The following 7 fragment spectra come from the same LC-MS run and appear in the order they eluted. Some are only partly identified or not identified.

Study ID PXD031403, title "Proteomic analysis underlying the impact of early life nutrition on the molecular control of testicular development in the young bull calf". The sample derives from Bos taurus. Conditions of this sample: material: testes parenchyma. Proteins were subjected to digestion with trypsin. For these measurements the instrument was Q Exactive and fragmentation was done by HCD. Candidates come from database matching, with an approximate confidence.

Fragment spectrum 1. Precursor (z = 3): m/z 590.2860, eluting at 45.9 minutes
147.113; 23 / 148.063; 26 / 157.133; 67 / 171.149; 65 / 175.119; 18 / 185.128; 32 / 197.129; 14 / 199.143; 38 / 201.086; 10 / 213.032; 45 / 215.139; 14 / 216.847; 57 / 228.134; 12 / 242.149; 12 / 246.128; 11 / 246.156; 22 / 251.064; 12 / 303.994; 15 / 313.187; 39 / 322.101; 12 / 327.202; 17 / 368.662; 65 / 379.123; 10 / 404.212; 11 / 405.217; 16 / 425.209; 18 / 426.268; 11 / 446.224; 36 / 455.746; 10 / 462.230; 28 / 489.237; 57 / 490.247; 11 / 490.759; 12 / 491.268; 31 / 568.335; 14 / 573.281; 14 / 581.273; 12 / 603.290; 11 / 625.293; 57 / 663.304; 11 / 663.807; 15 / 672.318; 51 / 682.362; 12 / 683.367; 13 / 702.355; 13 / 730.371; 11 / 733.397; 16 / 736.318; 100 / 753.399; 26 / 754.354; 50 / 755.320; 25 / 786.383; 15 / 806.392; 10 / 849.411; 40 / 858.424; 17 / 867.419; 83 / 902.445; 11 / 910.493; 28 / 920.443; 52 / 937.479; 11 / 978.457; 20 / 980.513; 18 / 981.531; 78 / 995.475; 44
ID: EHPAVSVEALPEESM(ox)K
Confidence in the match: 0.90
Assignments:
147.113; 23 <y(1)> / 148.063; 26 <?> / 157.133; 67 <?> / 171.149; 65 <?> / 175.119; 18 <?> / 185.128; 32 <?> / 197.129; 14 <?> / 199.143; 38 <?> / 201.086; 10 <?> / 213.032; 45 <?> / 215.139; 14 <?> / 216.847; 57 <?> / 228.134; 12 <?> / 242.149; 12 <?> / 246.128; 11 <?> / 246.156; 22 <?> / 251.064; 12 <?> / 303.994; 15 <?> / 313.187; 39 <?> / 322.101; 12 <?> / 327.202; 17 <?> / 368.662; 65 <y(6)^2> / 379.123; 10 <?> / 404.212; 11 <?> / 405.217; 16 <?> / 425.209; 18 <b(8)^2> / 426.268; 11 <?> / 446.224; 36 <y(4)-64> / 455.746; 10 <?> / 462.230; 28 <?> / 489.237; 57 <?> / 490.247; 11 <?> / 490.759; 12 <?> / 491.268; 31 <?> / 568.335; 14 <?> / 573.281; 14 <?> / 581.273; 12 <?> / 603.290; 11 <b(6)-18> / 625.293; 57 <?> / 663.304; 11 <?> / 663.807; 15 <?> / 672.318; 51 <y(6)-64> / 682.362; 12 <?> / 683.367; 13 <?> / 702.355; 13 <b(7)-18> / 730.371; 11 <?> / 733.397; 16 <?> / 736.318; 100 <y(6)> / 753.399; 26 <?> / 754.354; 50 <?> / 755.320; 25 <?> / 786.383; 15 <?> / 806.392; 10 <?> / 849.411; 40 <b(8)> / 858.424; 17 <?> / 867.419; 83 <?> / 902.445; 11 <b(9)-18> / 910.493; 28 <?> / 920.443; 52 <b(9)> / 937.479; 11 <?> / 978.457; 20 <?> / 980.513; 18 <?> / 981.531; 78 <?> / 995.475; 44 <?>

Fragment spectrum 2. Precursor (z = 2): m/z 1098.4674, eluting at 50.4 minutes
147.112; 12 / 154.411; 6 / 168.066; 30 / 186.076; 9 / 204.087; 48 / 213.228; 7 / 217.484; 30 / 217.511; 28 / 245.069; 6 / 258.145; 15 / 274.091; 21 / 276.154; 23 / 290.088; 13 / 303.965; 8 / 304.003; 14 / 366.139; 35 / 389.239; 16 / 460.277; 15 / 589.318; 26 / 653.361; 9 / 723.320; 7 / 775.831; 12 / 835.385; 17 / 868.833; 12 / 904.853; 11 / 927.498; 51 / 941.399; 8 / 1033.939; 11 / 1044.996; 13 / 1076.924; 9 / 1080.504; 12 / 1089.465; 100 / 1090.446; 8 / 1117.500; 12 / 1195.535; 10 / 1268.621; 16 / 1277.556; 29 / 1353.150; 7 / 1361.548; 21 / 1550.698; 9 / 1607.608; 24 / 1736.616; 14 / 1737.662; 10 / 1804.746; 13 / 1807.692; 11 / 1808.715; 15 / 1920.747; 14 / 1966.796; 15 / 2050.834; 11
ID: ESVASGDDRAEEDMDEALEK
Confidence in the match: 0.90
Assignments:
147.112; 12 <y(1)> / 154.411; 6 <?> / 168.066; 30 <?> / 186.076; 9 <?> / 204.087; 48 <?> / 213.228; 7 <?> / 217.484; 30 <?> / 217.511; 28 <?> / 245.069; 6 <?> / 258.145; 15 <y(2)-18> / 274.091; 21 <?> / 276.154; 23 <y(2)> / 290.088; 13 <?> / 303.965; 8 <?> / 304.003; 14 <?> / 366.139; 35 <?> / 389.239; 16 <y(3)> / 460.277; 15 <y(4)> / 589.318; 26 <y(5)> / 653.361; 9 <?> / 723.320; 7 <?> / 775.831; 12 <y(13)^2> / 835.385; 17 <y(7)> / 868.833; 12 <b(16)^2> / 904.853; 11 <?> / 927.498; 51 <?> / 941.399; 8 <?> / 1033.939; 11 <y(19)^2> / 1044.996; 13 <?> / 1076.924; 9 <?> / 1080.504; 12 <?> / 1089.465; 100 <precursor-18^2> / 1090.446; 8 <?> / 1117.500; 12 <?> / 1195.535; 10 <?> / 1268.621; 16 <?> / 1277.556; 29 <?> / 1353.150; 7 <?> / 1361.548; 21 <b(13)> / 1550.698; 9 <?> / 1607.608; 24 <b(15)> / 1736.616; 14 <?> / 1737.662; 10 <?> / 1804.746; 13 <?> / 1807.692; 11 <b(17)> / 1808.715; 15 <?> / 1920.747; 14 <b(18)> / 1966.796; 15 <?> / 2050.834; 11 <?>

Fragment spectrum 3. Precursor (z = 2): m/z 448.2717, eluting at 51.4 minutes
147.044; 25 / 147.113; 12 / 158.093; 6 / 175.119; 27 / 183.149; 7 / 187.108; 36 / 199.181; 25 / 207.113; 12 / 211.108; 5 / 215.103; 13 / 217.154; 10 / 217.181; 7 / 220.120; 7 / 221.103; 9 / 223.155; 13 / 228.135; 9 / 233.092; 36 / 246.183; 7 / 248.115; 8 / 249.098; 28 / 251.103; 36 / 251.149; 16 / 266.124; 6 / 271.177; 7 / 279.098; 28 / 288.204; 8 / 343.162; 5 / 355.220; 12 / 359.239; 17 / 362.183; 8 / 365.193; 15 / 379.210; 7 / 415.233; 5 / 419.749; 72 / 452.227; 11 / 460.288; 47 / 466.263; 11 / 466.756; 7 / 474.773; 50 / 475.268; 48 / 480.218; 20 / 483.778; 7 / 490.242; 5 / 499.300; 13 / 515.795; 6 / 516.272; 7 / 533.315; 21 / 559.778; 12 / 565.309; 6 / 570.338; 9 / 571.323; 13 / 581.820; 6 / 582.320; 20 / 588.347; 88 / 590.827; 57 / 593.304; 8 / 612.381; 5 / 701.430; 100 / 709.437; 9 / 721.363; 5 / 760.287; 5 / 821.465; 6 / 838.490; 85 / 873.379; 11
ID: VSPINLPR
Confidence in the match: 0.90
Assignments:
147.044; 25 <?> / 147.113; 12 <?> / 158.093; 6 <y(1)-17> / 175.119; 27 <y(1)> / 183.149; 7 <?> / 187.108; 36 <b(2)> / 199.181; 25 <?> / 207.113; 12 <?> / 211.108; 5 <?> / 215.103; 13 <?> / 217.154; 10 <?> / 217.181; 7 <?> / 220.120; 7 <?> / 221.103; 9 <?> / 223.155; 13 <?> / 228.135; 9 <?> / 233.092; 36 <?> / 246.183; 7 <?> / 248.115; 8 <?> / 249.098; 28 <?> / 251.103; 36 <?> / 251.149; 16 <?> / 266.124; 6 <?> / 271.177; 7 <?> / 279.098; 28 <?> / 288.204; 8 <?> / 343.162; 5 <?> / 355.220; 12 <y(6)^2> / 359.239; 17 <?> / 362.183; 8 <?> / 365.193; 15 <?> / 379.210; 7 <?> / 415.233; 5 <?> / 419.749; 72 <?> / 452.227; 11 <?> / 460.288; 47 <?> / 466.263; 11 <?> / 466.756; 7 <?> / 474.773; 50 <?> / 475.268; 48 <?> / 480.218; 20 <?> / 483.778; 7 <?> / 490.242; 5 <?> / 499.300; 13 <y(4)> / 515.795; 6 <?> / 516.272; 7 <?> / 533.315; 21 <?> / 559.778; 12 <?> / 565.309; 6 <?> / 570.338; 9 <?> / 571.323; 13 <?> / 581.820; 6 <?> / 582.320; 20 <?> / 588.347; 88 <?> / 590.827; 57 <?> / 593.304; 8 <?> / 612.381; 5 <y(5)> / 701.430; 100 <?> / 709.437; 9 <y(6)> / 721.363; 5 <?> / 760.287; 5 <?> / 821.465; 6 <?> / 838.490; 85 <?> / 873.379; 11 <?>

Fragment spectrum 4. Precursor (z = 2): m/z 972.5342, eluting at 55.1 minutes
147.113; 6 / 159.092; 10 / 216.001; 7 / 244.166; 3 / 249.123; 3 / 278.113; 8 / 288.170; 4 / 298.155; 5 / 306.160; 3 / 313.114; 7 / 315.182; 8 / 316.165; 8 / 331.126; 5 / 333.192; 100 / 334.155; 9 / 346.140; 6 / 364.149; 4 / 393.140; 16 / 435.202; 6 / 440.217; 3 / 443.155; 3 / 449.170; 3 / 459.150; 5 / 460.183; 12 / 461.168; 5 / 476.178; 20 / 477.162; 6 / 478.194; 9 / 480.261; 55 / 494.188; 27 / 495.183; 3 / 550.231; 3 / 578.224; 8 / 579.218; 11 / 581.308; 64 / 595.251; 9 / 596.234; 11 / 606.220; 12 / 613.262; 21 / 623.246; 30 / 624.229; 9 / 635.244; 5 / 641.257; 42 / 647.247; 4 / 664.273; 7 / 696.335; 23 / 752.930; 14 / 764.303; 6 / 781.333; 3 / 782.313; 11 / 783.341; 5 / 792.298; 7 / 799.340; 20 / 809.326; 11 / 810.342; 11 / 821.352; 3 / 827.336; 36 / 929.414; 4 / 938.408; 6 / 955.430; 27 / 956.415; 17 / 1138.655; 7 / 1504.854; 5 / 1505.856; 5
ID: AEPAAPPATPPAPAPPPAVPK
Confidence in the match: 0.60
Lower-ranked matches: anything else [0.40]
Assignments:
147.113; 6 <y(1)> / 159.092; 10 <?> / 216.001; 7 <?> / 244.166; 3 <y(2)> / 249.123; 3 <?> / 278.113; 8 <?> / 288.170; 4 <?> / 298.155; 5 <?> / 306.160; 3 <?> / 313.114; 7 <?> / 315.182; 8 <?> / 316.165; 8 <?> / 331.126; 5 <?> / 333.192; 100 <?> / 334.155; 9 <?> / 346.140; 6 <?> / 364.149; 4 <?> / 393.140; 16 <?> / 435.202; 6 <?> / 440.217; 3 <b(5)> / 443.155; 3 <?> / 449.170; 3 <?> / 459.150; 5 <?> / 460.183; 12 <?> / 461.168; 5 <?> / 476.178; 20 <?> / 477.162; 6 <?> / 478.194; 9 <?> / 480.261; 55 <?> / 494.188; 27 <?> / 495.183; 3 <?> / 550.231; 3 <?> / 578.224; 8 <?> / 579.218; 11 <?> / 581.308; 64 <?> / 595.251; 9 <?> / 596.234; 11 <?> / 606.220; 12 <?> / 613.262; 21 <?> / 623.246; 30 <?> / 624.229; 9 <?> / 635.244; 5 <?> / 641.257; 42 <?> / 647.247; 4 <?> / 664.273; 7 <?> / 696.335; 23 <?> / 752.930; 14 <y(16)^2> / 764.303; 6 <?> / 781.333; 3 <?> / 782.313; 11 <?> / 783.341; 5 <?> / 792.298; 7 <?> / 799.340; 20 <?> / 809.326; 11 <?> / 810.342; 11 <?> / 821.352; 3 <?> / 827.336; 36 <?> / 929.414; 4 <?> / 938.408; 6 <?> / 955.430; 27 <?> / 956.415; 17 <?> / 1138.655; 7 <y(12)> / 1504.854; 5 <y(16)> / 1505.856; 5 <y(16)+i>

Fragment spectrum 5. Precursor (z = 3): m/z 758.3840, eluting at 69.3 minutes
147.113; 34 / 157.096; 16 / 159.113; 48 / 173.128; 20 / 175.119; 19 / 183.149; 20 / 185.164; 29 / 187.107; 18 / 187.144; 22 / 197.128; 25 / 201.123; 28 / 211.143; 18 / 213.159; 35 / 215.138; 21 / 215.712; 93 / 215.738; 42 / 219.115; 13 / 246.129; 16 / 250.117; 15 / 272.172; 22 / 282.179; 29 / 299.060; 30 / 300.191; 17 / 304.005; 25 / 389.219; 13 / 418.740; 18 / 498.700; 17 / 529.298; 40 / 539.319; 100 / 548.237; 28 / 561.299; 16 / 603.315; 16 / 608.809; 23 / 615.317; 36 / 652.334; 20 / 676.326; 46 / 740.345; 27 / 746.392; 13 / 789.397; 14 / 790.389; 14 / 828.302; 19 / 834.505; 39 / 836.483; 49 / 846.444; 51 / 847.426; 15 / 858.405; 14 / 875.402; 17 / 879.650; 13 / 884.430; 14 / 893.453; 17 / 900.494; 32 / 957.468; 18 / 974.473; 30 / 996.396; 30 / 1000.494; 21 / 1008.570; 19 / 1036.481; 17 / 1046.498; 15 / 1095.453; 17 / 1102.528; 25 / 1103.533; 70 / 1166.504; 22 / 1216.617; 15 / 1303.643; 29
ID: MPDEPEEPAVAVSSPVVPPPTK
Confidence in the match: 0.90
Assignments:
147.113; 34 <y(1)> / 157.096; 16 <?> / 159.113; 48 <?> / 173.128; 20 <?> / 175.119; 19 <?> / 183.149; 20 <?> / 185.164; 29 <?> / 187.107; 18 <?> / 187.144; 22 <?> / 197.128; 25 <?> / 201.123; 28 <?> / 211.143; 18 <?> / 213.159; 35 <?> / 215.138; 21 <?> / 215.712; 93 <?> / 215.738; 42 <?> / 219.115; 13 <?> / 246.129; 16 <?> / 250.117; 15 <?> / 272.172; 22 <?> / 282.179; 29 <?> / 299.060; 30 <?> / 300.191; 17 <?> / 304.005; 25 <?> / 389.219; 13 <?> / 418.740; 18 <?> / 498.700; 17 <?> / 529.298; 40 <?> / 539.319; 100 <y(5)> / 548.237; 28 <?> / 561.299; 16 <?> / 603.315; 16 <?> / 608.809; 23 <?> / 615.317; 36 <?> / 652.334; 20 <?> / 676.326; 46 <?> / 740.345; 27 <?> / 746.392; 13 <?> / 789.397; 14 <?> / 790.389; 14 <?> / 828.302; 19 <b(7)> / 834.505; 39 <y(8)> / 836.483; 49 <?> / 846.444; 51 <?> / 847.426; 15 <?> / 858.405; 14 <?> / 875.402; 17 <?> / 879.650; 13 <?> / 884.430; 14 <?> / 893.453; 17 <?> / 900.494; 32 <?> / 957.468; 18 <?> / 974.473; 30 <?> / 996.396; 30 <b(9)> / 1000.494; 21 <?> / 1008.570; 19 <y(10)> / 1036.481; 17 <?> / 1046.498; 15 <?> / 1095.453; 17 <b(10)> / 1102.528; 25 <?> / 1103.533; 70 <?> / 1166.504; 22 <b(11)> / 1216.617; 15 <?> / 1303.643; 29 <?>

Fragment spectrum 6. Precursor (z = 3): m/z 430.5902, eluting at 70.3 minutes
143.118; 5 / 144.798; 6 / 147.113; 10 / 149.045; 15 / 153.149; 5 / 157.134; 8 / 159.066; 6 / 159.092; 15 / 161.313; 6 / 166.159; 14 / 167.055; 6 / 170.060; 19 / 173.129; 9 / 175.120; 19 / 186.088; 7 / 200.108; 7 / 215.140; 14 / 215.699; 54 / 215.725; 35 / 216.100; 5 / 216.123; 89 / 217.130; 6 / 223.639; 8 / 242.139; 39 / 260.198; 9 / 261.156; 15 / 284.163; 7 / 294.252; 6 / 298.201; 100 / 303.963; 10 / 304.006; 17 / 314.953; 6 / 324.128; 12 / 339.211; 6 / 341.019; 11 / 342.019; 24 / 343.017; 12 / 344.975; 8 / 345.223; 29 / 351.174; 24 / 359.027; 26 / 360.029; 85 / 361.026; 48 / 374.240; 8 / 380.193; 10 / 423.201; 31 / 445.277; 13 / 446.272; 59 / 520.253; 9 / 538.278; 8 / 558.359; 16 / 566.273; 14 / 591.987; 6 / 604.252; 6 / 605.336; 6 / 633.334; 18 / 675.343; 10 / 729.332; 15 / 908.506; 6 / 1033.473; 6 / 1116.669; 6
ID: DAHVPIVLAINK
Confidence in the match: 0.90
Assignments:
143.118; 5 <?> / 144.798; 6 <?> / 147.113; 10 <y(1)> / 149.045; 15 <?> / 153.149; 5 <?> / 157.134; 8 <?> / 159.066; 6 <?> / 159.092; 15 <?> / 161.313; 6 <?> / 166.159; 14 <?> / 167.055; 6 <?> / 170.060; 19 <?> / 173.129; 9 <?> / 175.120; 19 <?> / 186.088; 7 <?> / 200.108; 7 <?> / 215.140; 14 <?> / 215.699; 54 <?> / 215.725; 35 <?> / 216.100; 5 <?> / 216.123; 89 <?> / 217.130; 6 <?> / 223.639; 8 <?> / 242.139; 39 <?> / 260.198; 9 <?> / 261.156; 15 <y(2)> / 284.163; 7 <?> / 294.252; 6 <?> / 298.201; 100 <?> / 303.963; 10 <?> / 304.006; 17 <?> / 314.953; 6 <?> / 324.128; 12 <b(3)> / 339.211; 6 <?> / 341.019; 11 <?> / 342.019; 24 <?> / 343.017; 12 <?> / 344.975; 8 <?> / 345.223; 29 <?> / 351.174; 24 <?> / 359.027; 26 <?> / 360.029; 85 <?> / 361.026; 48 <?> / 374.240; 8 <y(3)> / 380.193; 10 <?> / 423.201; 31 <b(4)> / 445.277; 13 <y(4)> / 446.272; 59 <?> / 520.253; 9 <b(5)> / 538.278; 8 <?> / 558.359; 16 <y(5)> / 566.273; 14 <?> / 591.987; 6 <?> / 604.252; 6 <?> / 605.336; 6 <?> / 633.334; 18 <b(6)> / 675.343; 10 <?> / 729.332; 15 <?> / 908.506; 6 <?> / 1033.473; 6 <?> / 1116.669; 6 <?>

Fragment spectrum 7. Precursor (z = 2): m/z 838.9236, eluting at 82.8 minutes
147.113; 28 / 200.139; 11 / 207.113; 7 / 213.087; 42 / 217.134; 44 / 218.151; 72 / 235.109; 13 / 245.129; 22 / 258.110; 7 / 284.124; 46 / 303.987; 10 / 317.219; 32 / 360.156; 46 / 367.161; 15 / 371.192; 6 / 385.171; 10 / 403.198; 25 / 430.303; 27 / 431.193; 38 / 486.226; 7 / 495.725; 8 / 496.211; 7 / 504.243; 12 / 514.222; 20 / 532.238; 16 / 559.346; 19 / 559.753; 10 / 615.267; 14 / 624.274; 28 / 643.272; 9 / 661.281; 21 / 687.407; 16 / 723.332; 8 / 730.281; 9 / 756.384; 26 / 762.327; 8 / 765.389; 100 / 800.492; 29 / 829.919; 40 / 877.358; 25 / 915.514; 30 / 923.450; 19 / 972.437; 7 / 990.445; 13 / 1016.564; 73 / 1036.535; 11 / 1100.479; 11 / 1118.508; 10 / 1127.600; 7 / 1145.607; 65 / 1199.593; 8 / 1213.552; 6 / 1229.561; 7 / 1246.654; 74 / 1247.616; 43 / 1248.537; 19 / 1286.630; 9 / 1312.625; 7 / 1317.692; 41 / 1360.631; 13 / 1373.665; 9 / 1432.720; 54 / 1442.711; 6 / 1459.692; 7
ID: FPDATETDLQELVAK
Confidence in the match: 0.99
Assignments:
147.113; 28 <y(1)> / 200.139; 11 <y(2)-18> / 207.113; 7 <?> / 213.087; 42 <internal-PD> / 217.134; 44 <a(2)> / 218.151; 72 <y(2)> / 235.109; 13 <?> / 245.129; 22 <b(2)> / 258.110; 7 <internal-QE> / 284.124; 46 <internal-PDA> / 303.987; 10 <?> / 317.219; 32 <y(3)> / 360.156; 46 <b(3)> / 367.161; 15 <?> / 371.192; 6 <internal-LQE> / 385.171; 10 <internal-PDAT> / 403.198; 25 <a(4)> / 430.303; 27 <y(4)> / 431.193; 38 <b(4)> / 486.226; 7 <?> / 495.725; 8 <?> / 496.211; 7 <?> / 504.243; 12 <a(5)> / 514.222; 20 <?> / 532.238; 16 <b(5)> / 559.346; 19 <y(5)> / 559.753; 10 <?> / 615.267; 14 <internal-PDATET> / 624.274; 28 <?> / 643.272; 9 <b(6)-18> / 661.281; 21 <b(6)> / 687.407; 16 <y(6)> / 723.332; 8 <?> / 730.281; 9 <?> / 756.384; 26 <y(14)-18^2> / 762.327; 8 <b(7)> / 765.389; 100 <y(14)^2> / 800.492; 29 <y(7)> / 829.919; 40 <precursor-18^2> / 877.358; 25 <b(8)> / 915.514; 30 <y(8)> / 923.450; 19 <?> / 972.437; 7 <b(9)-18> / 990.445; 13 <b(9)> / 1016.564; 73 <y(9)> / 1036.535; 11 <?> / 1100.479; 11 <?> / 1118.508; 10 <b(10)> / 1127.600; 7 <y(10)-18> / 1145.607; 65 <y(10)> / 1199.593; 8 <?> / 1213.552; 6 <?> / 1229.561; 7 <?> / 1246.654; 74 <y(11)> / 1247.616; 43 <?> / 1248.537; 19 <?> / 1286.630; 9 <?> / 1312.625; 7 <?> / 1317.692; 41 <y(12)> / 1360.631; 13 <b(12)> / 1373.665; 9 <?> / 1432.720; 54 <y(13)> / 1442.711; 6 <?> / 1459.692; 7 <b(13)>
Likely interfering peptide: YAASSYLSLTSSDWK (2+), giving 235.109 is b(2); 723.332 is y(6); 923.450 is y(8); 1036.535 is y(9); 1199.593 is y(10); 1286.630 is y(11); 1373.665 is y(12)